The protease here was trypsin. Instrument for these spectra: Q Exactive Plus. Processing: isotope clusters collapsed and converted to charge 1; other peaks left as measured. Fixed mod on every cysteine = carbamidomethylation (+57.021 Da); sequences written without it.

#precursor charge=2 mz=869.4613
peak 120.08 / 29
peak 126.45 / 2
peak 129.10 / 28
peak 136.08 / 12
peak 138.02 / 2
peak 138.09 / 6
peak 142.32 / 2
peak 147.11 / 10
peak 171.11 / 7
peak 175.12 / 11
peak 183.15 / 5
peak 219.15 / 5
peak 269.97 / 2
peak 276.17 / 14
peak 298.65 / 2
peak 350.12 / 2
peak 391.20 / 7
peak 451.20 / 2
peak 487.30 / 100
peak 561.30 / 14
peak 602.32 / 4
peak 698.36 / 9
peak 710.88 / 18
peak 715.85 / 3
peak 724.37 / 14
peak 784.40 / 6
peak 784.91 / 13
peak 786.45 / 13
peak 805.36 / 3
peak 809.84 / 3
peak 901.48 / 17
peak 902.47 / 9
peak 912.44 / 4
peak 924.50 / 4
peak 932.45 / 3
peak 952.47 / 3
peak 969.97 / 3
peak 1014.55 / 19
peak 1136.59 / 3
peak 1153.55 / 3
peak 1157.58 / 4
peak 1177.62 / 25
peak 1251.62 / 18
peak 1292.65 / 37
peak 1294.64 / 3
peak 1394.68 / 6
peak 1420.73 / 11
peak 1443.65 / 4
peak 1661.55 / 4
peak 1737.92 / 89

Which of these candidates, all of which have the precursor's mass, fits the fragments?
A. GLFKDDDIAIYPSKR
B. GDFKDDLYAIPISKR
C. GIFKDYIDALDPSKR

GIFKDYIDALDPSKR, labeled C. The b and y ion matches total 10 for A, 1 for B and 17 for C.

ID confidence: very high
Assignments: F immonium (120.08) | Y immonium (136.08) | b2 (171.11) | y1 (175.12) | int(FK) (276.17) | int(FKD) (391.20) | y4 (487.30) | b5 (561.30) | y5 (602.32) | y12^2 (710.88) | b6 (724.37) | y13^2 (784.40) | y7 (786.45) | y8 (901.48) | b8 (952.47) | y9 (1014.55) | b10 (1136.59) | y10 (1177.62) | b11 (1251.62) | y11 (1292.65) | y12 (1420.73) | prec (1737.92)